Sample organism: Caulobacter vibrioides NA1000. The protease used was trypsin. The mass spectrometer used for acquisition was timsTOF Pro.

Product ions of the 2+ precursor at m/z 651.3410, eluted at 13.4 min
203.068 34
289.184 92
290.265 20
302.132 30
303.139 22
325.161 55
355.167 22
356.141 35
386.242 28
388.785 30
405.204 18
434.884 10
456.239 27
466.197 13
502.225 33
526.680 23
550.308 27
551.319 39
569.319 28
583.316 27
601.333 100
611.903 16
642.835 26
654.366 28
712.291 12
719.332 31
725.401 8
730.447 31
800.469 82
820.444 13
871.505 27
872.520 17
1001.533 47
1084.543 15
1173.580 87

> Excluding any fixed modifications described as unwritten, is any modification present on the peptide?
No modification to report.

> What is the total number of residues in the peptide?
14 residues.

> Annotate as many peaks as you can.
203.068 b2, 289.184 y3, 302.132 b3, 386.242 y4, 550.308 y12^2+, 583.316 y7-18, 601.333 y7, 642.835 precursor-17^2+, 800.469 y9, 871.505 y10, 1084.543 b12

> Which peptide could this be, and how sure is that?
SDVEAAKSGAPAAK (99%)

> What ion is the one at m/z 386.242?
The peak at m/z 386.242 is the ion y4, which here means the last 4 residues (PAAK), charge 1+.